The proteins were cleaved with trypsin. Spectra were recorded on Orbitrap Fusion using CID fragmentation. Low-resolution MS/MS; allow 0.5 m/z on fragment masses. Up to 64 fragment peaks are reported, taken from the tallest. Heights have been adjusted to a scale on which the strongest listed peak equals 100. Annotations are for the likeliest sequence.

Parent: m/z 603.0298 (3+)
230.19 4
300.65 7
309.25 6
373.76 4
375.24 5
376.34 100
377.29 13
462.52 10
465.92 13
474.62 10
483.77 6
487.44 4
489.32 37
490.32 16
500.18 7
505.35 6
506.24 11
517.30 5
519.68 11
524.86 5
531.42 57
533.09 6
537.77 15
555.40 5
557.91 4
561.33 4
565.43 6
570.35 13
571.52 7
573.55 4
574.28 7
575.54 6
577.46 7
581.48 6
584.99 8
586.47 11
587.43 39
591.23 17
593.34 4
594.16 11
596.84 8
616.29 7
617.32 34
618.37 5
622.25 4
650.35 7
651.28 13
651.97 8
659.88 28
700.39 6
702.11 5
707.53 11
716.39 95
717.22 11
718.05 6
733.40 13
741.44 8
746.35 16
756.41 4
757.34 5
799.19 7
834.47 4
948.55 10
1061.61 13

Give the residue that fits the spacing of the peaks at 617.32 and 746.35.
A residue mass of 129.04, that of glutamate (E), matches the observed gap of 129.03.

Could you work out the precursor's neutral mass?
1806.068 Da, found by subtracting 1.00728 from the m/z and multiplying the difference by 3.

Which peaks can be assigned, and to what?
- y1, 376.34
- y2, 489.32
- y3, 617.32
- y3 2+, 309.25
- y4, 746.35
- y4 2+, 373.76
- y6 2+, 487.44
- y7 2+, 537.77
- b2, 506.24
- b4, 733.40
- b5, 834.47
- b6, 948.55
- b6 2+, 474.62
- b7, 1061.61
- b7 2+, 531.42
- b9 2+, 659.88
- b10 2+, 716.39
- b6-H2O 2+, 465.92
- b10-H2O 2+, 707.53
- y9 2+ or b9-H2O 2+, 651.28
- y1 isotope, 377.29
- y2 isotope, 490.32
- y3 isotope, 618.37

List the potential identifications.
[+229.1629]-LYVQTNLEQIK[+229.1629] (secure, 99%)

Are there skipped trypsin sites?
None were missed.

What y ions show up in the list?
y1, y2, y3, y4, y6 and y7.

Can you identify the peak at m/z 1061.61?
What appears at m/z 1061.61 is b7, namely the first 7 residues (LYVQTNL), charge 1+.